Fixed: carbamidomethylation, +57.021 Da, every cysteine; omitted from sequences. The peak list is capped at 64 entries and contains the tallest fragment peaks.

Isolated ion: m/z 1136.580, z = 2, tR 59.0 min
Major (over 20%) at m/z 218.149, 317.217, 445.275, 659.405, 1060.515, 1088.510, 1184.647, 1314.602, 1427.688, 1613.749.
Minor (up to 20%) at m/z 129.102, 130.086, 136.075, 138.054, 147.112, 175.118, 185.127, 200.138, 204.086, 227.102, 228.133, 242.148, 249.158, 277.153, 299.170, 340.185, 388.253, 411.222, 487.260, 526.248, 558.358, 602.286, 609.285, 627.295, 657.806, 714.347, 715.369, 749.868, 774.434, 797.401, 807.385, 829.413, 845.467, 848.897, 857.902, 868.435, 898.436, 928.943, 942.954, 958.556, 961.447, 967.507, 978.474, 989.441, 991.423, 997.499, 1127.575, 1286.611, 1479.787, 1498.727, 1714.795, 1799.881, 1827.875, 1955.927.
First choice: VSSGRDLNCVPEIADTLGAVAK (confidence 99%)
Molecular formula: C95H162N28O34S
Measured neutral mass: 2271.145 Da
What each peak is: y1-18 (129.102) | y1-17 (130.086) | y1 (147.112) | int(IA) (185.127) | y2-18 (200.138) | y2 (218.149) | int(PE) (227.102) | int(LN) (228.133) | int(LGA) (242.148) | int(GAVA) (299.170) | y3 (317.217) | int(PEI) (340.185) | y4 (388.253) | int(PEIA) (411.222) | y5 (445.275) | b5 (487.260) | int(PEIAD) (526.248) | y6 (558.358) | b6 (602.286) | int(PEIADT) (627.295) | b12(2+) (657.806) | y7 (659.405) | b13(2+) (714.347) | b7 (715.369) | b14(2+) (749.868) | y8 (774.434) | b15(2+) (807.385) | b8 (829.413) | y9 (845.467) | b16-18(2+) (848.897) | b16(2+) (857.902) | b18(2+) (942.954) | y10 (958.556) | a9 (961.447) | b19(2+) (978.474) | b9 (989.441) | a10 (1060.515) | b10 (1088.510) | p-18(2+) (1127.575) | y12 (1184.647) | a12 (1286.611) | b12 (1314.602) | b13 (1427.688) | b14 (1498.727) | b15 (1613.749) | b16 (1714.795) | a17 (1799.881) | b17 (1827.875) | b19 (1955.927)

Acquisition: Source organism: Homo sapiens. Sample details: strain: HEK293; material: cells; extract: total proteome; method: SILAC labelling; fraction: 10. Digest: trypsin. Spectra were acquired by HCD fragmentation.